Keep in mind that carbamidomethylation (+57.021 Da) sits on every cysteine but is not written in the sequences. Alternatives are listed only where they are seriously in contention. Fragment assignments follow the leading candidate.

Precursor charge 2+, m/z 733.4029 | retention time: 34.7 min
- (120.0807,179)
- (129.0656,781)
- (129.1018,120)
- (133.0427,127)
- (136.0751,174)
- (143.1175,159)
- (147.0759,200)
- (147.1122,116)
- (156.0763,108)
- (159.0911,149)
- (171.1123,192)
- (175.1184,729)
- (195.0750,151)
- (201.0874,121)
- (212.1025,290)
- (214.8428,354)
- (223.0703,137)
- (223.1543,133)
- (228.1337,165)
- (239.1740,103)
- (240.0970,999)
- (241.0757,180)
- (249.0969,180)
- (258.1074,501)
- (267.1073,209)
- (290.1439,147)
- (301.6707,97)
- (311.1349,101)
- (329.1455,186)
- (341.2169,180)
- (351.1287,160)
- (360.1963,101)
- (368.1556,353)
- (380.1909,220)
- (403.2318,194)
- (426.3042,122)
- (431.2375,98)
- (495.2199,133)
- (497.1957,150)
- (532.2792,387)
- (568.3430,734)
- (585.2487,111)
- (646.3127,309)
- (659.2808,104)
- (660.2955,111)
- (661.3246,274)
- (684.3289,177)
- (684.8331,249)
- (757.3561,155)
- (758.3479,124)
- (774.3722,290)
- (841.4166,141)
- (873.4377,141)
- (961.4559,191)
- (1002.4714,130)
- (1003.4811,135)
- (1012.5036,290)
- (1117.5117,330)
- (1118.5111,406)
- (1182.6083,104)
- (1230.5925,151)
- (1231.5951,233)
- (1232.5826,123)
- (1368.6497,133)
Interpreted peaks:
ion	m/z
y1+	147.1122
y5+	568.3430
y10+	1012.5036
y12+	1182.6083
b2+	171.1123
b4+	341.2169
y1-H2O+	129.1018
a2+	143.1175
Interpretation: GLLGLGSDGQPPVQK, 75% or something unlisted, 25%

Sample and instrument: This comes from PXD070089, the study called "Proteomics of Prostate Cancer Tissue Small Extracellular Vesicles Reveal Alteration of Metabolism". The sample derives from Mus musculus. Proteins were digested with trypsin. Acquisition details: instrument Q Exactive HF, fragmentation HCD.